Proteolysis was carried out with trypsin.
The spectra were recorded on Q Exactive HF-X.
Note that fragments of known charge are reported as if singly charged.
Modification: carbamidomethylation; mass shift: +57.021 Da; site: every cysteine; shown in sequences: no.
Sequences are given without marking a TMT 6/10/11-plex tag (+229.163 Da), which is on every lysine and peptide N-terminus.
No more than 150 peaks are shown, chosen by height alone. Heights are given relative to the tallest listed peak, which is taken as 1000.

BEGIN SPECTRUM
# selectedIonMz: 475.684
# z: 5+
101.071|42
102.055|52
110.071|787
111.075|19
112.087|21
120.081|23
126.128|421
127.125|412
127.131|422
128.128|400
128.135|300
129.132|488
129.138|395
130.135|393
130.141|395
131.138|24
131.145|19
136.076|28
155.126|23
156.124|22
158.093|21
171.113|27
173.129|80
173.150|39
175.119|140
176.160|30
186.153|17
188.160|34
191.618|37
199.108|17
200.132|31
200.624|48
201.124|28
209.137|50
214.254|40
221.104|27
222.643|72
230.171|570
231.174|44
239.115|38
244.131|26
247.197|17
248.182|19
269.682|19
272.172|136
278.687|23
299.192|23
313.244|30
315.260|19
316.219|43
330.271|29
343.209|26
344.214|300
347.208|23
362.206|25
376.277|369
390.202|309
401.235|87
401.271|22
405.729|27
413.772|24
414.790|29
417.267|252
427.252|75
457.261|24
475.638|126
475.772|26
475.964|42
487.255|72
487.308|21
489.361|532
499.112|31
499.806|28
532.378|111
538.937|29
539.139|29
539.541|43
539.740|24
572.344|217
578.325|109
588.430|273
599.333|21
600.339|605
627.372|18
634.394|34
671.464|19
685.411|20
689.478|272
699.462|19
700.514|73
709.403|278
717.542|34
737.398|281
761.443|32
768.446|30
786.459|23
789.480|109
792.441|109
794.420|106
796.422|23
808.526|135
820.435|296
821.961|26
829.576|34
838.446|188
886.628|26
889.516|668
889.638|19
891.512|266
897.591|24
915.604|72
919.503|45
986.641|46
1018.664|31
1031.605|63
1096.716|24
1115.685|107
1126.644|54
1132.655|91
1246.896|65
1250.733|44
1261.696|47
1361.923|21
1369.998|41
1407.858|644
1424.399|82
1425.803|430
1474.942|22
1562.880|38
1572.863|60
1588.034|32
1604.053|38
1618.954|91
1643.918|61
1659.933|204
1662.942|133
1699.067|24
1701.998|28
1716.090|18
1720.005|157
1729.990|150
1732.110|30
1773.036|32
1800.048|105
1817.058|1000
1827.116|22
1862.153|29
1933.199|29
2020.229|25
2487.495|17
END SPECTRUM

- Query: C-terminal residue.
  Arginine [R].

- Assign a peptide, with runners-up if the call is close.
  NTLPTKETIEQEKR, confident

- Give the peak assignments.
  immonium Q 101.071
immonium E 102.055
immonium R-17 112.087
reporter 126.128
reporter 127.125
reporter 127.131
reporter 128.128
reporter 128.135
reporter 129.132
reporter 129.138
reporter 130.135
reporter 130.141
reporter 131.138
reporter 131.145
y(1)-17 158.093
y(1) 175.119
cleaved tag 230.171
cleaved tag isotope 231.174
a(1) 316.219
b(1) 344.214
a(2) 417.267
b(2)-18 427.252
y(2) 532.378
y(4) 789.480
y(6) 1031.605
y(7) 1132.655
y(8) 1261.696
y(9) 1618.954
y(10)-18 1701.998
y(10) 1720.005
y(11) 1817.058

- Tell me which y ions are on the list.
  y1, y2, y4, y6, y7, y8, y9, y10 and y11.

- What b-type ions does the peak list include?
  b1.